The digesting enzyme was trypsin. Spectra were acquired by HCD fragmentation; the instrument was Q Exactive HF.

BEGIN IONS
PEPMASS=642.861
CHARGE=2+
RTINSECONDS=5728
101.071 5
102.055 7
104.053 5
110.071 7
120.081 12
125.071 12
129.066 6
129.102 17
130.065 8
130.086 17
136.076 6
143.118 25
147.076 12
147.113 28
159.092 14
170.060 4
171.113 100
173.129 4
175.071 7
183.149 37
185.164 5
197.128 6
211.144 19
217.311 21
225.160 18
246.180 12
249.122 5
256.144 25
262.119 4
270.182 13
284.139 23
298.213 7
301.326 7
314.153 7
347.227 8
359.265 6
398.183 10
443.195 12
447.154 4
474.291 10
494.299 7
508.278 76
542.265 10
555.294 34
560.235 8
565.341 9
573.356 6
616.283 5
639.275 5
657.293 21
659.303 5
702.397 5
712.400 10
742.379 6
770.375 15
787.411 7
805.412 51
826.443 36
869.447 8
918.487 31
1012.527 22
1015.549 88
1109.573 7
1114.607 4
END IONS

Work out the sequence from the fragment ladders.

A neutral mass of 1283.707 Da follows from the precursor at m/z 642.861 with charge 2+.

y ladder (C-terminus first), start = water + proton (19.018):
y1 147.113: +128.095 = K
y2 246.180: +99.067 = V
y3 359.265: +113.085 = L/I
y4 474.291: +115.026 = D
y5 573.356: +99.065 = V
y6 702.397: +129.041 = E
y7 805.412: +103.015 = C
y8 918.487: +113.075 = L/I
y9 1015.549: +97.062 = P
y10 1114.607: +99.058 = V
Intact peptide (MH+) less the final y ion: 170.11 = maybe A + V, or G + L/I; order not shown

b ions in order from the N-terminus, measured from a proton (1.007):
b2 171.113: +170.106 = maybe A + V, or G + L/I; order not shown
b3 270.182: +99.069 = V

The steps fix <170.106>VPLCEVDLVK, where a mass stands for residues that they leave open. Each L may be isoleucine.

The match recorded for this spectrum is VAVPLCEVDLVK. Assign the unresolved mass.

170.106 Da is VA, whose residues add up to 170.106.
Its calculated mass is 1283.716 Da, and the precursor gives 1283.707.

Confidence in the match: 0.90
Annotated peaks: 147.11 (y1), 246.18 (y2), 359.27 (y3), 474.29 (y4), 573.36 (y5), 702.40 (y6), 805.41 (y7), 918.49 (y8), 1015.55 (y9), 508.28 (y9^2), 1114.61 (y10), 171.11 (b2), 270.18 (b3), 129.10 (y1-H2O), 130.09 (y1-NH3), 787.41 (y7-H2O), 143.12 (a2), 183.15 (int(PL-CO)), 197.13 (int(VP)), 211.14 (int(PL)), 314.15 (int(PLC)), 443.20 (int(PLCE)), 447.15 (int(CEVD)), 542.27 (int(PLCEV)), 657.29 (int(PLCEVD)), 102.06 (immonium E)
Another precursor seems to contribute: SSPWNFAFTVK (2+, m/z 642.32): 175.07 (b2), 347.23 (y3), 494.30 (y4), 712.40 (y6), 826.44 (y7), 1012.53 (y8), 1109.57 (y9)